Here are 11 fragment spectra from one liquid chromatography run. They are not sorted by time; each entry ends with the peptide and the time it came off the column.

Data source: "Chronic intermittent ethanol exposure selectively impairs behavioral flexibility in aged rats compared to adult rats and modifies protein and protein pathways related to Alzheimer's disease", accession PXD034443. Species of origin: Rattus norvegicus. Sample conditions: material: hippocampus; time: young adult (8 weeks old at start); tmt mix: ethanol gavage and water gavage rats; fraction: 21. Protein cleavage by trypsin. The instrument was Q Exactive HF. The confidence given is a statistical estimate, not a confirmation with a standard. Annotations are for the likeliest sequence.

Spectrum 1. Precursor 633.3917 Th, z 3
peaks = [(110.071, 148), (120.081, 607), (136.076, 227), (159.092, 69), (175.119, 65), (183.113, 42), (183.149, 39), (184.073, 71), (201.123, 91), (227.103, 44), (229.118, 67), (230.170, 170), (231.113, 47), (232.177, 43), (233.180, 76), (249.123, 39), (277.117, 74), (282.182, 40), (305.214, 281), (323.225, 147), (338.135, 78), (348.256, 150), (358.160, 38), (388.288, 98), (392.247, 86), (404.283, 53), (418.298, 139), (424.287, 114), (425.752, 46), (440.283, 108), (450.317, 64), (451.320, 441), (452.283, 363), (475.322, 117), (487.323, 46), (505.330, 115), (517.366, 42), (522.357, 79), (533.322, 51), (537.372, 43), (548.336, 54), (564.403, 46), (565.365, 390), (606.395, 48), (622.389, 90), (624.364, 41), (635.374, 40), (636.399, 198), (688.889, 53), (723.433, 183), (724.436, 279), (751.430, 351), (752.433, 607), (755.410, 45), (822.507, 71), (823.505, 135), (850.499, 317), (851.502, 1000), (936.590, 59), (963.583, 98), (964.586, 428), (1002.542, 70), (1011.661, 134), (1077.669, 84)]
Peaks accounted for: {"120.081": "imm(F)", "305.214": "tag ion", "418.298": "b1+", "451.320": "y1+", "475.322": "b2+", "548.336": "y2-NH3+", "565.365": "y2+", "622.389": "b3+", "636.399": "y3+", "723.433": "y4+", "751.430": "b4+", "822.507": "y5+", "850.499": "b5+", "963.583": "b6+"}
First choice: [TMTpro]-LGFEVILVSANK[TMTpro] 99%
Eluted at 94.1 min

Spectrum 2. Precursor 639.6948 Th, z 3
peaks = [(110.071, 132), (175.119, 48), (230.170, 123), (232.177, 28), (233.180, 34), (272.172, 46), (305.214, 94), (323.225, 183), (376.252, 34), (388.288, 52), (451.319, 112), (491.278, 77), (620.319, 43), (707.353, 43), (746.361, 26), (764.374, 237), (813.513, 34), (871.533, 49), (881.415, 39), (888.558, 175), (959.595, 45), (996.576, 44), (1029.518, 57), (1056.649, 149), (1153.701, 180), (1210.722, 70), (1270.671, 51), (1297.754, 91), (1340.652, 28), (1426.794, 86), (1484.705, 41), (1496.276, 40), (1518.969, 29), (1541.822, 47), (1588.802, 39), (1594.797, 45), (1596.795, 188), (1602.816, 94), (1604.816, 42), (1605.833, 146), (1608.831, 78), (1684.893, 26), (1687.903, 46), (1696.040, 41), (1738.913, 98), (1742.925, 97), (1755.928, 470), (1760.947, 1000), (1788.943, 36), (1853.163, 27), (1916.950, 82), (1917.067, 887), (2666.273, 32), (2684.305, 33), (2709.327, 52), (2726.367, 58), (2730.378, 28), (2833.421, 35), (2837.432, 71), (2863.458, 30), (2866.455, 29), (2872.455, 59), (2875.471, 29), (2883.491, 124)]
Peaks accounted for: {"175.119": "y1+", "272.172": "y2+", "305.214": "tag ion", "376.252": "b1+", "491.278": "b2+", "620.319": "b3+", "707.353": "b4+", "746.361": "b5-H2O+", "764.374": "b5+", "871.533": "y5-NH3+", "888.558": "y5+", "959.595": "y6+", "1029.518": "b8+", "1056.649": "y7+", "1153.701": "y8+", "1210.722": "y9+", "1297.754": "y10+", "1426.794": "y11+", "1541.822": "y12+", "1917.067": "precursor+"}
First choice: [TMTpro]-ADESGPPAPSK[TMTpro]PR 99%
Eluted at 31.8 min

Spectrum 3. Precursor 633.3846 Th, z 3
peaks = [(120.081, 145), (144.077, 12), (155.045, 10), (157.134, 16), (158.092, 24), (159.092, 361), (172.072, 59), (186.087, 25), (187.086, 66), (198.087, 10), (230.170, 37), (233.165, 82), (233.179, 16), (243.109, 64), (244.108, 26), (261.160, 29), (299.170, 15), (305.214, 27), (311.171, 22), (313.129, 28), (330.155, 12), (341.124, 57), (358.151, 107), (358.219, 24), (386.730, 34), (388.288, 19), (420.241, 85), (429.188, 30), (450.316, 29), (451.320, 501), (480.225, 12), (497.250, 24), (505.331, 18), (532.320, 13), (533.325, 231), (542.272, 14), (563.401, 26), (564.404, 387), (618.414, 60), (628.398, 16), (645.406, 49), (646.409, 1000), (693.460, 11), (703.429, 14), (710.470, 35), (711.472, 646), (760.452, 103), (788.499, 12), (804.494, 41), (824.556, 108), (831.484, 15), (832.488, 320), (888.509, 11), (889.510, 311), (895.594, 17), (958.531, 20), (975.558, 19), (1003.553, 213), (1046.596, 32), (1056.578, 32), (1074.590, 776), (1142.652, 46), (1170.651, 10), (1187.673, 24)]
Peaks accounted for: {"120.081": "imm(F)", "144.077": "int GN-CO", "158.092": "int NA-CO", "159.092": "imm(W)", "172.072": "int GN", "186.087": "int NA", "233.165": "int IF-CO", "243.109": "int GNA", "244.108": "int WG", "261.160": "int IF", "299.170": "int NAI", "305.214": "tag ion", "358.151": "int WGN", "420.241": "b1+", "429.188": "int WGNA", "451.320": "y1+", "533.325": "b2+", "564.404": "y2+", "618.414": "a3+", "628.398": "b3-H2O+", "646.409": "b3+", "693.460": "y3-H2O+", "711.472": "y3+", "804.494": "a4+", "824.556": "y4+", "832.488": "b4+", "889.510": "b5+", "895.594": "y5+", "975.558": "a6+", "1003.553": "b6+", "1046.596": "a7+", "1056.578": "b7-H2O+", "1074.590": "b7+", "1170.651": "b8-NH3+", "1187.673": "b8+"}
First choice: [TMTpro]-DLLWGNAIFLK[TMTpro] 99%
Eluted at 98.4 min

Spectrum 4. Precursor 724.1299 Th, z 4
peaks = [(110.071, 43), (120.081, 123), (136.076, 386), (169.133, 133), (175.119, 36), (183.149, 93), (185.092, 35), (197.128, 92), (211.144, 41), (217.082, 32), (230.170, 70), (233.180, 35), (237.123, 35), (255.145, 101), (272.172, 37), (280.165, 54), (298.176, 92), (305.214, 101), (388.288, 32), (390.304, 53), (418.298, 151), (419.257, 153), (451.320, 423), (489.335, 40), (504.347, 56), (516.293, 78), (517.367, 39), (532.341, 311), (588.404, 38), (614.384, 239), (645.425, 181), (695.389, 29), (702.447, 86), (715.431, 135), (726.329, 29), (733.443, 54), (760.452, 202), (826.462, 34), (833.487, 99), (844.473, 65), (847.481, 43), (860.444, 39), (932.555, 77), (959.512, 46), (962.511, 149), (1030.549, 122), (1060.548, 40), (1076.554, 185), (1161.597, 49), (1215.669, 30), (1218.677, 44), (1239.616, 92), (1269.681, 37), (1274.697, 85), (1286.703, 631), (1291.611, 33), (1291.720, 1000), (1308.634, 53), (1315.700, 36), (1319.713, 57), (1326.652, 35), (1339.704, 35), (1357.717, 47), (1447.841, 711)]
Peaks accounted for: {"136.076": "imm(Y)", "280.165": "int SPI-H2O", "298.176": "int SPI", "305.214": "tag ion", "419.257": "b1+", "451.320": "y1+", "504.347": "a2+", "532.341": "b2+", "614.384": "y2+", "645.425": "b3+", "715.431": "y3+", "760.452": "b4+", "826.462": "y4-H2O+", "844.473": "y4+", "847.481": "b5+", "962.511": "b6+", "1060.548": "y6+", "1076.554": "b7+", "1161.597": "y7+", "1239.616": "b8+", "1308.634": "b9-H2O+", "1326.652": "b9+", "1339.704": "y9-H2O+", "1357.717": "y9+"}
First choice: [TMTpro]-NILDSDNYSPIPVTSEETYK[TMTpro] 99%
Eluted at 83.7 min

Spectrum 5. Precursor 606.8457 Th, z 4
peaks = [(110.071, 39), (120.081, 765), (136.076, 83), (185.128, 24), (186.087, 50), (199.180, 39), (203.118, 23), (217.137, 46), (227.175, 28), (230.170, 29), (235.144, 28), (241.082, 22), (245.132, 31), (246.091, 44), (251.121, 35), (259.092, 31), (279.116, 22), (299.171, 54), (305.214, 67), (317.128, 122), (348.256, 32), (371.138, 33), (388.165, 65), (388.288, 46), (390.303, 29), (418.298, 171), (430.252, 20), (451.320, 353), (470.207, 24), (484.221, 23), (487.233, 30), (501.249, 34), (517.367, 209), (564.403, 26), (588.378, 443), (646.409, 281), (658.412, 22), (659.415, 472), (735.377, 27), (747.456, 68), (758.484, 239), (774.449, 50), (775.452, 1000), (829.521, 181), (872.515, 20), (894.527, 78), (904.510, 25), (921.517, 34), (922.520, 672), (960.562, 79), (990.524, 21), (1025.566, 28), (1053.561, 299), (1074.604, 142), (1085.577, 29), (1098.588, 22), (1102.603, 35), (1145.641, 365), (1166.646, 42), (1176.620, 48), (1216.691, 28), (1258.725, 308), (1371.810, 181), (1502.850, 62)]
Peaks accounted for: {"110.071": "imm(H)", "120.081": "imm(F)", "185.128": "int LA", "186.087": "int AN", "199.180": "int LL-CO", "217.137": "int ML-CO", "227.175": "int LL", "241.082": "int EE-H2O", "245.132": "int ML", "246.091": "int NM", "251.121": "int FM-CO", "259.092": "int EE", "279.116": "int FM", "299.171": "int LAN", "305.214": "tag ion", "317.128": "int ANM", "388.165": "int ANMA", "390.303": "a1+", "418.298": "b1+", "451.320": "y1+", "517.367": "b2+", "588.378": "y2+", "646.409": "b3+", "659.415": "y3+", "747.456": "a4+", "758.484": "y4+", "775.452": "b4+", "829.521": "y5+", "894.527": "a5+", "904.510": "b5-H2O+", "922.520": "b5+", "960.562": "y6+", "1025.566": "a6+", "1053.561": "b6+", "1074.604": "y7+", "1145.641": "y8+", "1166.646": "b7+", "1258.725": "y9+", "1371.810": "y10+", "1502.850": "y11+"}
First choice: [TMTpro]-LVEEFMLLANMAVAHK[TMTpro] 99%
Eluted at 105.2 min

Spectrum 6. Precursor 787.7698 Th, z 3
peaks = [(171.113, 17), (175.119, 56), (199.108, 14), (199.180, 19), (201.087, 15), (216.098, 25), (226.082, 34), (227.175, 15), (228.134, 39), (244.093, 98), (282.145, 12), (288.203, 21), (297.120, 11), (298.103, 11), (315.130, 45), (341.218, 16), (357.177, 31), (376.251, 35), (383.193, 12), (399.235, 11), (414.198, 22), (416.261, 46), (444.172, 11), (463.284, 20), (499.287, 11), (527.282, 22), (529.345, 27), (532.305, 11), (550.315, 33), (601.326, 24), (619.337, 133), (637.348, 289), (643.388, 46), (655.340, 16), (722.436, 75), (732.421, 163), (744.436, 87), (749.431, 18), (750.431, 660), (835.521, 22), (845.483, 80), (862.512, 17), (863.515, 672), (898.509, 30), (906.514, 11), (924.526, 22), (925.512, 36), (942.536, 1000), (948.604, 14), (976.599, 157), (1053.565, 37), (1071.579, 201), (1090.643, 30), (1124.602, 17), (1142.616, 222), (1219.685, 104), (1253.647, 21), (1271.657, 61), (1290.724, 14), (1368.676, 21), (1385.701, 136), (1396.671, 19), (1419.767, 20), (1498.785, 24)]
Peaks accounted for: {"171.113": "int PT-CO", "175.119": "y1+", "199.108": "int PT", "199.180": "int IL-CO", "201.087": "int EA", "216.098": "int TN", "226.082": "int NE-H2O", "227.175": "int IL", "228.134": "int IN", "244.093": "int NE", "288.203": "y2+", "297.120": "int NEA-H2O", "315.130": "int NEA", "341.218": "int LIN", "357.177": "int INE", "376.251": "b1+", "399.235": "y3-NH3+", "414.198": "int PTTN", "416.261": "y3+", "444.172": "int NEAE", "463.284": "b2+", "527.282": "int PTTNI", "529.345": "y4+", "532.305": "b3-H2O+", "550.315": "b3+", "619.337": "b4-H2O+", "637.348": "b4+", "643.388": "y5+", "655.340": "int PTTNIQ", "722.436": "a5+", "732.421": "b5-H2O+", "744.436": "y6+", "750.431": "b5+", "835.521": "a6+", "845.483": "y7+", "863.515": "b6+", "924.526": "y8-H2O+", "925.512": "y8-NH3+", "942.536": "y8+", "948.604": "a7+", "976.599": "b7+", "1053.565": "y9-H2O+", "1071.579": "y9+", "1090.643": "b8+", "1124.602": "y10-H2O+", "1142.616": "y10+", "1219.685": "b9+", "1253.647": "y11-H2O+", "1271.657": "y11+", "1290.724": "b10+", "1368.676": "y12-NH3+", "1385.701": "y12+", "1419.767": "b11+", "1498.785": "y13+"}
First choice: [TMTpro]-ASSSILINEAEPTTNIQIR 99%
Eluted at 74.7 min

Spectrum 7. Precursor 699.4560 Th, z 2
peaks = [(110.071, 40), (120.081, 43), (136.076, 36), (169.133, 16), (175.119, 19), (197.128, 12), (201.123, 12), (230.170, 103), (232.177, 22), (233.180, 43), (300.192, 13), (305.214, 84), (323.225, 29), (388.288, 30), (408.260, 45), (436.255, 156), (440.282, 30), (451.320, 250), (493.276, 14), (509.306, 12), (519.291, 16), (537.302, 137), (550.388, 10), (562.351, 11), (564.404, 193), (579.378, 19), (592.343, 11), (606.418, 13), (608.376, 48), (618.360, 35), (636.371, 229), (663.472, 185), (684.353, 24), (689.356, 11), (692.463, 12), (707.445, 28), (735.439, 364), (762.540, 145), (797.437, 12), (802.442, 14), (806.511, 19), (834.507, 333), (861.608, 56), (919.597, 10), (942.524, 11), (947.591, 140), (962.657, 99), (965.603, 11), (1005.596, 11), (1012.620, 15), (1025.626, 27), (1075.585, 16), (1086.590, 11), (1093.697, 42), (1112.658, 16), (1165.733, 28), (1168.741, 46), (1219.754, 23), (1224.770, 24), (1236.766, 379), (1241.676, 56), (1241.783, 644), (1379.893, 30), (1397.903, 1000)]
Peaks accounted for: {"201.123": "int TV", "300.192": "int TVV", "305.214": "tag ion", "408.260": "a1+", "436.255": "b1+", "451.320": "y1+", "509.306": "a2+", "519.291": "b2-H2O+", "537.302": "b2+", "564.404": "y2+", "608.376": "a3+", "618.360": "b3-H2O+", "636.371": "b3+", "663.472": "y3+", "707.445": "a4+", "735.439": "b4+", "762.540": "y4+", "806.511": "a5+", "834.507": "b5+", "861.608": "y5+", "919.597": "a6+", "947.591": "b6+", "962.657": "y6+", "1397.903": "precursor+"}
First choice: [TMTpro]-MTVVVLK[TMTpro] 99%
Eluted at 72.9 min

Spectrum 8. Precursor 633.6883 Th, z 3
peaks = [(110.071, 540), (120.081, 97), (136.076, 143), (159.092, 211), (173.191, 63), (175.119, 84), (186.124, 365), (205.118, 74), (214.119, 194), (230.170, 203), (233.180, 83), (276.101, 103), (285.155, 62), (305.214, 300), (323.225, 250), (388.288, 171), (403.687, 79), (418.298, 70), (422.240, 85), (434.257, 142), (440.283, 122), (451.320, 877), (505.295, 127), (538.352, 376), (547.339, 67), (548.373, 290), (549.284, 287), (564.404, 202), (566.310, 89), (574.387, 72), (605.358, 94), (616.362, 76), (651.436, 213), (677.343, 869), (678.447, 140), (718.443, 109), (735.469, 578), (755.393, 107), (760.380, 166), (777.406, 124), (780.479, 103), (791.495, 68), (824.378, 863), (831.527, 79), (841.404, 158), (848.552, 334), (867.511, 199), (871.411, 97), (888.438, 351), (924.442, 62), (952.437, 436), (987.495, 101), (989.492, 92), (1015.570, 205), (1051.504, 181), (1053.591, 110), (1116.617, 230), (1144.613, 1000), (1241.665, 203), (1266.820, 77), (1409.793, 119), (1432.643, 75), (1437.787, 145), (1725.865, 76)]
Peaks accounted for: {"276.101": "int QM[Oxidation]", "285.155": "int IGN", "305.214": "tag ion", "434.257": "b1+", "451.320": "y1+", "549.284": "b2+", "564.404": "y2+", "677.343": "b3+", "678.447": "y3+", "718.443": "y4-NH3+", "735.469": "y4+", "760.380": "b4-CH4SO+", "824.378": "b4+", "831.527": "y5-NH3+", "848.552": "y5+", "888.438": "b5-CH4SO+", "924.442": "a5+", "952.437": "b5+", "1051.504": "b6+"}
First choice: [TMTpro]-EDQM[Oxidation]QVIGNLK[TMTpro] 99%
Eluted at 56.6 min

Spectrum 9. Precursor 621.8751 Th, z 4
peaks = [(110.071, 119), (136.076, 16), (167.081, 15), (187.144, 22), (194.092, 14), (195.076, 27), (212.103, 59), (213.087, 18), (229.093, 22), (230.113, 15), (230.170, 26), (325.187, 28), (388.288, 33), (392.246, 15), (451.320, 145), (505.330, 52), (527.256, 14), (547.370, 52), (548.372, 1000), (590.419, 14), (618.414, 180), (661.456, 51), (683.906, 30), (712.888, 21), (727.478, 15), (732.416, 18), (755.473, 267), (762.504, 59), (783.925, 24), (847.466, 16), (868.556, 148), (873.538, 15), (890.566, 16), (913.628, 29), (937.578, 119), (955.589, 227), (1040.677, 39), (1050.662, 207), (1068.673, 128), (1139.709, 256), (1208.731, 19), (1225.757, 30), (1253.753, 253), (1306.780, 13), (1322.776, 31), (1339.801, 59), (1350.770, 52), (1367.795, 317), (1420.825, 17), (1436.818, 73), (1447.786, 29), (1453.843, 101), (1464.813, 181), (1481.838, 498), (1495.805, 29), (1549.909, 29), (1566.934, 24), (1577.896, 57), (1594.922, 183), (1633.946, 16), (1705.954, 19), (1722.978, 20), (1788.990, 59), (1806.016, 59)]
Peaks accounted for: {"110.071": "imm(H)", "212.103": "int QT-H2O", "229.093": "int NN", "230.113": "int QT", "392.246": "b1+", "451.320": "y1+", "505.330": "b2+", "548.372": "y2+", "590.419": "a3+", "618.414": "b3+", "661.456": "y3+", "727.478": "a4+", "732.416": "b11-H2O++", "755.473": "b4+", "762.504": "y4+", "868.556": "b5+", "873.538": "y5-NH3+", "890.566": "y5+", "937.578": "b6-H2O+", "955.589": "b6+", "1040.677": "a7+", "1050.662": "b7-H2O+", "1068.673": "b7+", "1139.709": "b8+", "1225.757": "a9+", "1253.753": "b9+", "1339.801": "a10+", "1350.770": "b10-NH3+", "1367.795": "b10+", "1453.843": "a11+", "1464.813": "b11-NH3+", "1481.838": "b11+", "1566.934": "a12+", "1577.896": "b12-NH3+", "1594.922": "b12+", "1705.954": "b13-NH3+", "1722.978": "b13+", "1806.016": "b14-H2O+"}
First choice: [TMTpro]-SLIHLSLANNNLQTLPK[TMTpro] 99%
Eluted at 77.4 min

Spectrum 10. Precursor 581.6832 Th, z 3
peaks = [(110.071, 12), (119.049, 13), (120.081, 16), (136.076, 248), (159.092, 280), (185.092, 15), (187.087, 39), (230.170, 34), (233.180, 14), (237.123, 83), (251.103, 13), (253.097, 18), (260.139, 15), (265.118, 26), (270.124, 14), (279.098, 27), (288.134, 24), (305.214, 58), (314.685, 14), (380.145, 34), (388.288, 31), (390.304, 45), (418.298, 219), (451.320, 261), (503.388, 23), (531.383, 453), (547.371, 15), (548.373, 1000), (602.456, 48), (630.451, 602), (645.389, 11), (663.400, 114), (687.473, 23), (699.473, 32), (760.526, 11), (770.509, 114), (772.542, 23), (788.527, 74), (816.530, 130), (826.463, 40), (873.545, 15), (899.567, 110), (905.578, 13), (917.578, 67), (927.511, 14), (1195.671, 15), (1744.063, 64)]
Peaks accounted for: {"136.076": "imm(Y)", "159.092": "imm(W)", "237.123": "int TY-CO", "251.103": "int YD-CO", "260.139": "int WT-CO", "265.118": "int TY", "270.124": "int WT-H2O", "279.098": "int YD", "288.134": "int WT", "305.214": "tag ion", "380.145": "int TYD", "390.304": "a1+", "418.298": "b1+", "451.320": "y1+", "503.388": "a2+", "531.383": "b2+", "548.373": "y2+", "602.456": "a3+", "630.451": "b3+", "645.389": "y3-H2O+", "663.400": "y3+", "816.530": "b4+", "826.463": "y4+", "899.567": "b5-H2O+", "917.578": "b5+", "927.511": "y5+", "1195.671": "b7+"}
First choice: [TMTpro]-LLVWTYDPK[TMTpro] 99%
Eluted at 88.4 min

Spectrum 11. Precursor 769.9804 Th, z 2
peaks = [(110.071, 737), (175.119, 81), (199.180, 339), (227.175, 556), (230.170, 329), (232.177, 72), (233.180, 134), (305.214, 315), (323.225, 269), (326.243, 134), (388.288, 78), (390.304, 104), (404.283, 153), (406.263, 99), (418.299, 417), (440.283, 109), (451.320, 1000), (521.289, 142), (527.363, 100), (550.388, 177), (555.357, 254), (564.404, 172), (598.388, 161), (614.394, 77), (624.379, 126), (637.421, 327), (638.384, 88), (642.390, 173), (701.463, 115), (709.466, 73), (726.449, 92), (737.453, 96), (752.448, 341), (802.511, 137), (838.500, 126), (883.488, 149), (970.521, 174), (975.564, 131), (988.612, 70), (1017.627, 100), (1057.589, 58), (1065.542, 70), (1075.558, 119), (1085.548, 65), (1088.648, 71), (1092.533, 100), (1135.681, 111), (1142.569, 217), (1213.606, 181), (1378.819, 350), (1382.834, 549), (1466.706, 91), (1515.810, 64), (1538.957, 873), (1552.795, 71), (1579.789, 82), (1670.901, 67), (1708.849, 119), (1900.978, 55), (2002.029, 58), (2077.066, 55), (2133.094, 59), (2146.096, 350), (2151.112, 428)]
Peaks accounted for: {"110.071": "imm(H)", "305.214": "tag ion", "404.283": "b1+", "451.320": "y1+", "564.404": "y2+", "638.384": "b3+", "701.463": "y3+", "737.453": "b4+", "802.511": "y4+", "838.500": "b5+", "975.564": "b6+", "988.612": "y6+", "1088.648": "b7+", "1135.681": "y7+", "1538.957": "precursor+"}
First choice: [TMTpro]-VFSVTHIK[TMTpro] 99%
Eluted at 56.1 min